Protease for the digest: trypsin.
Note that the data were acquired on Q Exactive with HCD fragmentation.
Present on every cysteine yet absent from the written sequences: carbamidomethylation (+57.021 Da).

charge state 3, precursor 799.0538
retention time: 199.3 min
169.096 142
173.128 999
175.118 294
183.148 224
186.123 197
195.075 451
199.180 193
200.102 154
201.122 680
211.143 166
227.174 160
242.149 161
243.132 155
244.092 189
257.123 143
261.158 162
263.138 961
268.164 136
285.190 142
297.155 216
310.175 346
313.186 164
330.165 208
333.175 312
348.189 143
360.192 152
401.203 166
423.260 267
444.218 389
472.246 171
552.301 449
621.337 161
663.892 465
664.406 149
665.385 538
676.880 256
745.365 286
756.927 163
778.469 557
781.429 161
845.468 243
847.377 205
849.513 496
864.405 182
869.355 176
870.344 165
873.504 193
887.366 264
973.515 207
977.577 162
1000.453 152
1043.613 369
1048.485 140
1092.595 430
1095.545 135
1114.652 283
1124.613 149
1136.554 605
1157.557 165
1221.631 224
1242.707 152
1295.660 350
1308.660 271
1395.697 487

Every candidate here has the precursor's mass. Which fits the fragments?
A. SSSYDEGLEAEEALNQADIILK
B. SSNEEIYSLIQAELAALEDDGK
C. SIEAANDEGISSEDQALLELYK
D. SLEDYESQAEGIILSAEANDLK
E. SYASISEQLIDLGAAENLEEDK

C. How many b and y ions does each candidate match? 0 for A, 1 for B, 17 for C, 2 for D and 0 for E.

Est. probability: 99%
Marked peaks:
173.128: a2
201.122: b2
778.469: y6
665.385: y5
849.513: y7
1395.697: y12
552.301: y4
1092.595: y9
310.175: y2
1308.660: y11
423.260: y3
887.366: b9
1221.631: y10
330.165: b3
199.180: LL-CO internal
244.092: DQ internal
869.355: b9-H2O
472.246: b5
401.203: b4
870.344: b9-NH3
313.186: QAL internal
977.577: y8
227.174: LL internal
243.132: IE internal
200.102: QA internal
1000.453: b10
257.123: AAN internal